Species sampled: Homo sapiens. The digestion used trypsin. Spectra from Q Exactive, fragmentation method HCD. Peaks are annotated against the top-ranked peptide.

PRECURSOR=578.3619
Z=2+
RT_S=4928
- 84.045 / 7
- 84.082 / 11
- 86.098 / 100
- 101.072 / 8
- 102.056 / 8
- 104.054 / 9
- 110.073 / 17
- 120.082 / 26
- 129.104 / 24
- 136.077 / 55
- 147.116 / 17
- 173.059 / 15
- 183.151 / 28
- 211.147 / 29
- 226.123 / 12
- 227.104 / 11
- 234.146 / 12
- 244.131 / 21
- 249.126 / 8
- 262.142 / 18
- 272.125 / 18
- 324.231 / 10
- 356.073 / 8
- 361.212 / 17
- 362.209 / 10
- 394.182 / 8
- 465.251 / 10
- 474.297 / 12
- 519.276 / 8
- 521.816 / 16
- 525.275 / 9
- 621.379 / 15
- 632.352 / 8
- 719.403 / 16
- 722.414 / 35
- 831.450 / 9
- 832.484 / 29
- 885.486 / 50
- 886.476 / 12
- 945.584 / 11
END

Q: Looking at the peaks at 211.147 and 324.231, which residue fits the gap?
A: gap=113.084; residue=leucine or isoleucine (L/I); residue mass=113.084

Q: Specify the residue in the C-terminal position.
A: Lysine, written K.

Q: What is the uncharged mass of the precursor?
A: Neutral mass: 1154.709 Da; formula: (m/z − 1.00728) × 2.

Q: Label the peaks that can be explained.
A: immonium K-NH3 84.082, immonium L/I 86.098, y1-H2O 129.104, y1 147.116, a2 183.151, b2 211.147, y2 234.146, b3 324.231, y5 519.276, y10++ 521.816, y7 719.403, y8 832.484, y9 945.584

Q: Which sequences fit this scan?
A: IPIITVLGDSK
Probability: 99%
Not ruled out: none

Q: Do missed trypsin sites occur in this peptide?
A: None.

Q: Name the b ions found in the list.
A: b2 and b3.

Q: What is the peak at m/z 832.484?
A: m/z 832.484 is assigned as y8, that is, the last 8 residues (ITVLGDSK), charge 1+.